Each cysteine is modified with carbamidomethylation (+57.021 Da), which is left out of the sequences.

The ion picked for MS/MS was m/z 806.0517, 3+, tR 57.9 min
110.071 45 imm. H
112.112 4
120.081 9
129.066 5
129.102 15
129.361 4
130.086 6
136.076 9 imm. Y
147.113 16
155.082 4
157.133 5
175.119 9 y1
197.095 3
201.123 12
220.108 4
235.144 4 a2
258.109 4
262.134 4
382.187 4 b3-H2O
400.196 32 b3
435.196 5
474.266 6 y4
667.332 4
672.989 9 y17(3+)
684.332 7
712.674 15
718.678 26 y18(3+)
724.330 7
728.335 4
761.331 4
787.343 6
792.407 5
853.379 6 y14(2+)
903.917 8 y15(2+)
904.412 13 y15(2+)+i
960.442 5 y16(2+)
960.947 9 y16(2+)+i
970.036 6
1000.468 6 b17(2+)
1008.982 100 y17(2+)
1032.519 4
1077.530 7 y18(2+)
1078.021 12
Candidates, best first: {"YVHPLTEEAIEEMERDGLER": "90%"}
Modified residues: none
Chemical formula: C103H162N28O37S
Monoisotopic mass: 2415.1376 Da
Intensity explained: 63%
Bond coverage: 8 of 19
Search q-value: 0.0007
Precursor neutral mass: 2415.133 Da
Order not shown by the fragments: Y1-V2, E7-D16, L18-E19

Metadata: The study covers Homo sapiens and Mus musculus. Sample details: strain: C57BL/6; material: cerebellum; genotype: Sacs knockout; extract: whole tissue lysate (8 M urea); method: Orbitrap Exploris 480. Protein cleavage by trypsin. Peptides were fragmented with HCD.